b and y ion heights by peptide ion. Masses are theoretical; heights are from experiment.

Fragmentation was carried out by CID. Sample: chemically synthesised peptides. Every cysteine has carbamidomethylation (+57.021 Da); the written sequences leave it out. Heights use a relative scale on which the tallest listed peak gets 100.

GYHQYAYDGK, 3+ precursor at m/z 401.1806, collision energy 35
204.134 / 8 y2; 221.092 / 1 b2; 241.616 / 14 y4++; 277.134 / 3 y5++; 319.161 / 19 y3; 325.140 / 11 b5++; 358.151 / 6 b3; 360.659 / 46 b6++; 442.190 / 10 b7++; 482.225 / 100 y4;
486.210 / 4 b4; 491.225 / 16 y8++; 499.704 / 9 b8++; 528.214 / 1 b9++; 553.262 / 22 y5; 572.757 / 4 y9++; 649.273 / 3 b5; 720.310 / 9 b6

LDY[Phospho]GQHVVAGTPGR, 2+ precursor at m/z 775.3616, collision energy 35
232.140 / 1 y2; 329.193 / 36 y3; 430.241 / 9 y4; 472.148 / 7 b3; 487.262 / 39 y5; 496.716 / 1 b8++; 511.281 / 2 y10++; 529.169 / 5 b4; 532.234 / 1 b9++; 539.791 / 2 y11++;
558.299 / 72 y6; 560.745 / 2 b10++; 611.269 / 4 b11++; 657.228 / 87 b5; 659.795 / 3 b12++; 661.306 / 69 y12++; 688.306 / 3 b13++; 718.820 / 11 y13++; 756.436 / 46 y8; 794.287 / 19 b6;
893.355 / 100 b7; 992.424 / 65 b8; 1021.554 / 4 y10; 1063.461 / 42 b9; 1078.575 / 8 y11; 1120.482 / 12 b10; 1221.530 / 14 b11; 1321.605 / 2 y12; 1375.604 / 2 b13

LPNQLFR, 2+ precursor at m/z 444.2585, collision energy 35
175.119 / 9 y1; 211.144 / 3 b2; 282.169 / 1 y4++; 322.187 / 13 y2; 325.187 / 2 b3; 339.190 / 5 y5++; 387.716 / 100 y6++; 435.271 / 58 y3; 453.246 / 4 b4; 563.330 / 6 y4;
566.330 / 4 b5; 677.373 / 15 y5; 713.398 / 2 b6; 774.426 / 6 y6

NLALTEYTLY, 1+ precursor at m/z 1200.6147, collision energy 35
513.303 / 1 b5; 642.346 / 5 b6; 789.367 / 4 y6; 805.409 / 16 b7; 902.451 / 3 y7; 906.457 / 32 b8; 973.488 / 5 y8; 1019.541 / 100 b9

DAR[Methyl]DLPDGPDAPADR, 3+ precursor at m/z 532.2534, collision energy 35
175.119 / 2 y1; 229.622 / 15 y4++; 265.140 / 4 y5++; 290.146 / 1 y2; 293.153 / 1 b5++; 341.680 / 3 b6++; 357.188 / 2 b3; 361.183 / 4 y3; 371.180 / 33 y7++; 399.193 / 20 b7++;
427.704 / 11 b8++; 457.204 / 2 y9++; 458.236 / 100 y4; 472.215 / 3 b4; 476.230 / 4 b9++; 505.731 / 16 y10++; 529.273 / 2 y5; 562.273 / 1 y11++; 569.262 / 60 b11++; 585.299 / 26 b5;
617.789 / 2 b12++; 644.300 / 9 y6; 653.307 / 1 b13++; 682.352 / 1 b6; 704.844 / 60 y13++; 710.821 / 2 b14++; 741.353 / 8 y7; 797.379 / 11 b7; 798.374 / 4 y8; 854.400 / 18 b8;
913.401 / 1 y9

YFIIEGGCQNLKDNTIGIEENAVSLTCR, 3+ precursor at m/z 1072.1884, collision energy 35
311.139 / 4 b2; 335.150 / 5 y2; 424.223 / 10 b3; 436.197 / 27 y3; 525.256 / 2 y9++; 537.307 / 6 b4; 549.281 / 20 y4; 636.313 / 100 y5; 646.319 / 2 y11++; 666.350 / 10 b5;
674.830 / 2 y12++; 723.371 / 5 b6; 731.372 / 6 y13++; 735.382 / 42 y6; 769.869 / 1 b13++; 780.393 / 3 b7; 781.896 / 3 y14++; 806.419 / 19 y7; 826.891 / 3 b14++; 838.917 / 2 y15++;
877.414 / 31 b15++; 896.431 / 3 y16++; 920.462 / 36 y8; 933.956 / 19 b16++; 940.423 / 5 b8; 960.478 / 22 y17++; 962.467 / 24 b17++; 1017.020 / 5 y18++; 1019.009 / 31 b18++; 1049.504 / 35 y9;
1083.530 / 3 b19++; 1138.071 / 3 y20++; 1148.052 / 6 b20++; 1178.547 / 84 y10; 1182.525 / 7 b10; 1205.073 / 4 b21++; 1218.086 / 6 y21++; 1240.592 / 41 b22++; 1246.597 / 15 y22++; 1275.108 / 70 y23++;
1290.126 / 65 b23++; 1291.631 / 67 y11; 1295.609 / 22 b11; 1333.642 / 19 b24++; 1339.629 / 42 y24++; 1348.653 / 89 y12; 1390.184 / 26 b25++; 1396.171 / 37 y25++; 1423.704 / 7 b12; 1440.708 / 12 b26++;
1452.713 / 15 y26++; 1461.737 / 12 y13; 1520.723 / 3 b27++; 1526.247 / 2 y27++; 1538.731 / 5 b13; 1562.784 / 2 y14; 1652.774 / 4 b14; 1676.827 / 2 y15; 1753.821 / 4 b15; 1866.906 / 8 b16;
1923.927 / 2 b17

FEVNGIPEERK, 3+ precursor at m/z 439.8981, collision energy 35
277.118 / 35 b2; 303.214 / 2 y2; 329.680 / 46 y5++; 376.187 / 3 b3; 414.732 / 8 y7++; 432.257 / 2 y3; 471.754 / 23 y8++; 521.288 / 100 y9++; 547.251 / 11 b5; 561.299 / 2 y4;
585.809 / 14 y10++; 586.291 / 16 b10++; 658.352 / 31 y5; 660.335 / 4 b6

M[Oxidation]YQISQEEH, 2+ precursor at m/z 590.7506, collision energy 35
285.119 / 4 y2; 311.106 / 29 b2; 414.162 / 11 y3; 435.701 / 2 y7++; 439.165 / 49 b3; 542.221 / 10 y4; 552.249 / 40 b4; 629.253 / 100 y5; 639.281 / 5 b5; 742.337 / 67 y6;
767.339 / 5 b6; 870.395 / 37 y7; 896.382 / 4 b7; 1025.424 / 5 b8; 1033.458 / 4 y8

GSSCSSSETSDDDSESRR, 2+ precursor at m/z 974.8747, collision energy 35
418.252 / 20 y3; 479.155 / 4 b5; 533.723 / 3 y9++; 547.295 / 4 y4; 566.188 / 2 b6; 584.247 / 11 y10++; 634.327 / 100 y5; 648.769 / 4 y11++; 653.220 / 2 b7; 692.285 / 13 y12++;
735.801 / 10 y13++; 749.354 / 77 y6; 779.317 / 9 y14++; 782.262 / 10 b8; 859.332 / 5 y15++; 864.381 / 68 y7; 883.310 / 11 b9; 902.848 / 13 y16++; 946.364 / 3 y17++; 1066.440 / 4 y9;
1085.369 / 23 b11; 1167.487 / 16 y10; 1200.396 / 31 b12; 1315.423 / 42 b13; 1383.562 / 1 y12; 1531.497 / 6 b15; 1774.630 / 13 b17